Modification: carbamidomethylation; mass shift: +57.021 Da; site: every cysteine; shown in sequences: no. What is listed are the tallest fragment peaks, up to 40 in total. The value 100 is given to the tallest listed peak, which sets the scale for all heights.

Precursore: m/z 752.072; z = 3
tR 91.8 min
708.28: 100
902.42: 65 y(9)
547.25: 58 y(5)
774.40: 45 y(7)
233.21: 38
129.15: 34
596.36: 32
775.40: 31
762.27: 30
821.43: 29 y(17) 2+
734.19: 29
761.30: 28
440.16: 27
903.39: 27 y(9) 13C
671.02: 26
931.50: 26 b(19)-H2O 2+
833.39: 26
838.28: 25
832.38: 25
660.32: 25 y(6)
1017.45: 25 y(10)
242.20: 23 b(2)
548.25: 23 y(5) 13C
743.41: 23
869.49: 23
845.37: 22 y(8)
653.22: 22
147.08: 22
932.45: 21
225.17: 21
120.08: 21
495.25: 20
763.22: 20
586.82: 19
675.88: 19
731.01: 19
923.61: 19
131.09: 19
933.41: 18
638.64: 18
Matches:
  LQDEKPTVGLGVDGANITASLR 90%
Mods: none | Elemental formula: C96H164N28O34 | Theoretical neutral mass: 2253.1965 Da | Share of listed intensity explained: 32% | Cleavages seen: 8 of 21 | Order not shown by the fragments: L1-Q2, D3-K5, P6-V12, T18-R22

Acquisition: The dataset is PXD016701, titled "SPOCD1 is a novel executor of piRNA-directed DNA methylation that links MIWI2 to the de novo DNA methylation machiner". Sample organism: Mus musculus. Sample conditions: material: foetal testis; time: embryonic day 16.5; genotype: Spocd1 HA-tagged (Spocd1HA/+); treatment: benzonase; extract: anti-HA immunoprecipitation. Protease for the digest: trypsin. Fragmentation was carried out by HCD, with Orbitrap Fusion Lumos as the instrument. Low-resolution MS/MS; allow 0.5 m/z on fragment masses.